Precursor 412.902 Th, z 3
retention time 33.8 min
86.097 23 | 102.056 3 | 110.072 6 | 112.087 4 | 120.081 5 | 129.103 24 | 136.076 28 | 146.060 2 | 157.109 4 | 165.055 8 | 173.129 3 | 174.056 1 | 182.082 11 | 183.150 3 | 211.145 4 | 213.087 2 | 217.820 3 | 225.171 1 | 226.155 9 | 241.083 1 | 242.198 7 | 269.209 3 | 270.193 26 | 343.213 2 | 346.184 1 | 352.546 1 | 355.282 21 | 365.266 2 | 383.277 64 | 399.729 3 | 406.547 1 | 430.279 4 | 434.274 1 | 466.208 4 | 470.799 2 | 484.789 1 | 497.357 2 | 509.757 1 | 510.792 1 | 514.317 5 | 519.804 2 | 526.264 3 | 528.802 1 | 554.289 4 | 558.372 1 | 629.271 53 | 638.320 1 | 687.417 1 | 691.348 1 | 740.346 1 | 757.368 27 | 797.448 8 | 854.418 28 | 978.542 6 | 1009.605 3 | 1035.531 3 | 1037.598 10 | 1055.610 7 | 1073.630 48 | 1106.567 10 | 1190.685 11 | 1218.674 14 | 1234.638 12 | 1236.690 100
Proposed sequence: RILPKCRTSY (very strong)
Theoretical neutral mass: 1235.6809 Da
Bond coverage: 8 of 9
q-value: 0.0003
Taxon: Homo sapiens
Measured neutral mass: 1235.684 Da
Residues whose order the peaks leave open: R1-I2
Peak assignments: 182.082 is y1; 526.264 is y4; 629.271 is y5; 757.368 is y6; 854.418 is y7; 270.193 is b2; 383.277 is b3; 434.274 is b7 2+; 484.789 is b8 2+; 1055.610 is b9; 740.346 is y6-NH3; 365.266 is b3-H2O; 1037.598 is b9-H2O; 519.804 is b9-NH3 2+; 242.198 is a2; 355.282 is a3; 1236.690 is precursor; 183.150 is int. LP-CO; 211.145 is int. LP; 226.155 is int. PK; 86.097 is imm. L/I; 112.087 is imm. R-NH3; 136.076 is imm. Y

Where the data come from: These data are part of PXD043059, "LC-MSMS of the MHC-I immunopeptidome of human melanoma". The sample was prepared from Homo sapiens. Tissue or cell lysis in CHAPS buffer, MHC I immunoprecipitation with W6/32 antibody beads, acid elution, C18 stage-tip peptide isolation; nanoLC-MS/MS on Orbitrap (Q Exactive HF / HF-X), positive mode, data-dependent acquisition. No protease was used to prepare these peptides.